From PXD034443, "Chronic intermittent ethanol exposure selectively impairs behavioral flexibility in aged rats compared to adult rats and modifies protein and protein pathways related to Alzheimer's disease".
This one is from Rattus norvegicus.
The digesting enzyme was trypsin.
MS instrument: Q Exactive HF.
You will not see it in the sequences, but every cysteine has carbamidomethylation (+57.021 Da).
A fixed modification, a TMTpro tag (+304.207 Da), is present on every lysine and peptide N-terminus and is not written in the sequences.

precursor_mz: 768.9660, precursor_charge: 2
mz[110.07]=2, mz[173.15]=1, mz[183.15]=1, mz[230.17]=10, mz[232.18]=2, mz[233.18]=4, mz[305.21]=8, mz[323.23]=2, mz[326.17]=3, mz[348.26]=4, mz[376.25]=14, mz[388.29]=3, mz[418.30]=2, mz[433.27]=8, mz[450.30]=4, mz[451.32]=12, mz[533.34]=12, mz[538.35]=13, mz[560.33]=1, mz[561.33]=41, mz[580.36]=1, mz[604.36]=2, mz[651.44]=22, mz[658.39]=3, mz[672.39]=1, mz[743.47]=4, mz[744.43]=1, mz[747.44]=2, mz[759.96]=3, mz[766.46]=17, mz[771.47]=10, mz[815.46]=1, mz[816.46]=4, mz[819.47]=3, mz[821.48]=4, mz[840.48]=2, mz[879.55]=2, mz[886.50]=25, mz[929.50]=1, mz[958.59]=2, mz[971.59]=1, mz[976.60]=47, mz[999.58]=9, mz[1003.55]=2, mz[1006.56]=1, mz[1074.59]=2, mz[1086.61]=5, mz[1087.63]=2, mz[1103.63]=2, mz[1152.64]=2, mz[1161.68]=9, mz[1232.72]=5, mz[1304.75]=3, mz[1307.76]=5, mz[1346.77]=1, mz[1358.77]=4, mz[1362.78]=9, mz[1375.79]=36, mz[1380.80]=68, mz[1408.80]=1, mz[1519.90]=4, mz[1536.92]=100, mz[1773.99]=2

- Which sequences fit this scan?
  AGQPIDLSK (prob. 0.99)

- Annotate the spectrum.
  305.21,whole tag
326.17,internal PID
348.26,a(1)
376.25,b(1)
433.27,b(2)
451.32,y(1)
533.34,a(3)
538.35,y(2)
561.33,b(3)
651.44,y(3)
658.39,b(4)
743.47,a(5)
759.96,parent-H2O++
766.46,y(4)
771.47,b(5)
879.55,y(5)
886.50,b(6)
958.59,y(6)-H2O
971.59,a(7)
976.60,y(6)
999.58,b(7)
1086.61,b(8)
1087.63,y(7)-NH3
1161.68,y(8)
1536.92,parent